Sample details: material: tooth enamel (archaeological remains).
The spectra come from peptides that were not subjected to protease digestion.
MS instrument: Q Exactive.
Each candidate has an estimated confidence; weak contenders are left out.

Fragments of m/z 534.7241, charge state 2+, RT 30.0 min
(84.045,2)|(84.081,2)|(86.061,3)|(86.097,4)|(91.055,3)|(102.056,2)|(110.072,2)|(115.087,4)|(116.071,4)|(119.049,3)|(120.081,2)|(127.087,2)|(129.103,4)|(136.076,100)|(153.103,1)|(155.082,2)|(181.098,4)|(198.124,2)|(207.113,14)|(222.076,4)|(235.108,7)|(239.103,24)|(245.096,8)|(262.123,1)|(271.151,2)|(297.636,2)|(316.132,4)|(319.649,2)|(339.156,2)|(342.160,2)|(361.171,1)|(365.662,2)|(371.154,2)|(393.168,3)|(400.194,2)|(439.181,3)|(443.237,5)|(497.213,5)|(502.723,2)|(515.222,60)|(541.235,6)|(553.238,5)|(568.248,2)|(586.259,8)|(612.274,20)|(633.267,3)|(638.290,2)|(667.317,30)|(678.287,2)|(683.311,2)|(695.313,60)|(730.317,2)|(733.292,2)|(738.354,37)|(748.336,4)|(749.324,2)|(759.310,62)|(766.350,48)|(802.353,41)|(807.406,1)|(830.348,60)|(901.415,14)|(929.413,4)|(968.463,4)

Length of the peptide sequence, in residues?
10 amino acid residues.

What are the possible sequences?
#1 GGREDPM(ox)AYG: 0.99

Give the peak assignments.
imm. E-H2O at 84.045, imm. E at 102.056, imm. Y at 136.076, internal AY-CO at 207.113, internal AY at 235.108, y2 at 239.103, internal PM(ox) at 245.096, b3 at 271.151, b6-H2O++ at 297.636, internal PM(ox)A at 316.132, b7-H2O++ at 371.154, b4 at 400.194, b9++ at 497.213, precursor-CH4SO++ at 502.723, b5 at 515.222, b6 at 612.274, b7-CH4SO at 695.313, b7 at 759.310, b8-CH4SO at 766.350, a8 at 802.353, b8 at 830.348, b9-CH4SO at 929.413

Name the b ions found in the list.
b3, b4, b5, b6, b7, b8 and b9.

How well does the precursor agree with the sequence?
The expected m/z is 534.7244, making the error -0.5 ppm.

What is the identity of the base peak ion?
That peak, m/z 136.076, is imm. Y: the immonium ion of tyrosine.